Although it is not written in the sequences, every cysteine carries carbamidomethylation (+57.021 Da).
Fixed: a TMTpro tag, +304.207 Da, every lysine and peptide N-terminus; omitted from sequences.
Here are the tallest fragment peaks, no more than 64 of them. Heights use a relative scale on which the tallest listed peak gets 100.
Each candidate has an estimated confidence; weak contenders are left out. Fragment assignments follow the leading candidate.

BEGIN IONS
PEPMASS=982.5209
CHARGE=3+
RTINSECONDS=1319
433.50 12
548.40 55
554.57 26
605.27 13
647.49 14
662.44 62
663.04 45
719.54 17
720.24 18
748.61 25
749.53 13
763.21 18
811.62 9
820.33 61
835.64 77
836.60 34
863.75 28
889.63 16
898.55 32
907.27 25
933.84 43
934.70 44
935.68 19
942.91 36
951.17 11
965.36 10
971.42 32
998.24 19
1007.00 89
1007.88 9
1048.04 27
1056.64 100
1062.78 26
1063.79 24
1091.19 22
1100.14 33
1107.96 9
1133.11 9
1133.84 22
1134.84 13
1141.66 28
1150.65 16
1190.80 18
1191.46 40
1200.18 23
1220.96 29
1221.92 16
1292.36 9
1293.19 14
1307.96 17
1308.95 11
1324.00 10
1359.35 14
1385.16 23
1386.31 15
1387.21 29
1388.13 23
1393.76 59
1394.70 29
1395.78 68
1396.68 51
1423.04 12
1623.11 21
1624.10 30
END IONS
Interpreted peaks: [(548.40, "y5"), (647.49, "y6"), (748.61, "y7"), (835.64, "y8"), (934.70, "y9"), (1062.78, "y10"), (1133.84, "y11"), (1220.96, "y12"), (1307.96, "y13"), (1623.11, "y16"), (433.50, "b3^2+"), (1107.96, "b5"), (554.57, "b5^2+"), (605.27, "b6^2+"), (1324.00, "b7"), (662.44, "b7^2+"), (719.54, "b8^2+"), (763.21, "b9^2+"), (820.33, "b10^2+"), (863.75, "b11^2+"), (907.27, "b12^2+"), (942.91, "b13^2+"), (1007.00, "b14^2+"), (1292.36, "b20^2+"), (933.84, "b13-H2O^2+"), (1190.80, "b18-H2O^2+ or b6-H2O"), (749.53, "y7 M+1"), (836.60, "y8 M+1"), (935.68, "y9 M+1"), (1134.84, "y11 M+1"), (1221.92, "y12 M+1"), (1308.95, "y13 M+1")]
Leading candidate: KGALETDNSNSSAQVSTVGQTSR, probability 0.99
Formula: C108[13C]14H207N33[15N]4O46
Organism: Homo sapiens

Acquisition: Sampled organism(s): Homo sapiens. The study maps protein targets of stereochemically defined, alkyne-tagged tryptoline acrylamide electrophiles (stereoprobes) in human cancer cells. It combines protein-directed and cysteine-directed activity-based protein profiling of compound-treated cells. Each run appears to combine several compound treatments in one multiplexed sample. Sample details: strain: Ramos; material: cells. Enzyme: trypsin. Method used for fragmentation: CID. Low-resolution MS/MS; allow 0.5 m/z on fragment masses.